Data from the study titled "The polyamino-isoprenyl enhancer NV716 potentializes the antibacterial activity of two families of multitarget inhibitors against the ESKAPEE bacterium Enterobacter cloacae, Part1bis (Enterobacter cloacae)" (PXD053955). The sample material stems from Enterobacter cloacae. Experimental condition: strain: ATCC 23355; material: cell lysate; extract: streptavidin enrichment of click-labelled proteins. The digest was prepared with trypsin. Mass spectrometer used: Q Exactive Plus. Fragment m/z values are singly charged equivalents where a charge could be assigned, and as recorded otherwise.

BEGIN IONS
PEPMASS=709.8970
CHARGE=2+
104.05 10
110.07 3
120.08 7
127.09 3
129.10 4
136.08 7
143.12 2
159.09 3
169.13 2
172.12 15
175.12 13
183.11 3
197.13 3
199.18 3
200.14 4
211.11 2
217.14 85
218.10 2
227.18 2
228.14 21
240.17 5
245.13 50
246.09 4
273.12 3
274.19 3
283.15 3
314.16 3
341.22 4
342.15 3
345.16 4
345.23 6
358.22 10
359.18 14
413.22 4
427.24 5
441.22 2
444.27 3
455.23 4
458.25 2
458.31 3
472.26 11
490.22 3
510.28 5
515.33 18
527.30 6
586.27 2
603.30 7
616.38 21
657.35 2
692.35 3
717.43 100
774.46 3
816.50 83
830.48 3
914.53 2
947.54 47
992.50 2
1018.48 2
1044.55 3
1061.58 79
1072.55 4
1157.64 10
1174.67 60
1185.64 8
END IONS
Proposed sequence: MILNMVTTGLAVR
Conf.: 0.99
Modified residues: none; Explained intensity: 85%; Backbone bonds with an ion: 11 of 12; Source protein: N-acetylmuramic acid 6-phosphate etherase (HWQ14_13295, A0A7H8UGI7); Taxon: Enterobacter cloacae; Precursor neutral mass: 1417.779 Da
Peaks accounted for: 175.12 y1, 274.19 y2, 345.23 y3, 458.31 y4, 515.33 y5, 616.38 y6, 717.43 y7, 816.50 y8, 947.54 y9, 1061.58 y10, 1174.67 y11, 245.13 b2, 358.22 b3, 472.26 b4, 603.30 b5, 1044.55 y10-NH3, 1157.64 y11-NH3, 455.23 b4-NH3, 586.27 b5-NH3, 217.14 a2, 444.27 a4, 199.18 int. IL-CO, 200.14 int. LN-CO, 218.10 int. NM-CO, 227.18 int. IL, 228.14 int. LN, 246.09 int. NM, 341.22 int. ILN, 345.16 int. NMV, 359.18 int. LNM, 458.25 int. LNMV, 104.05 imm(M)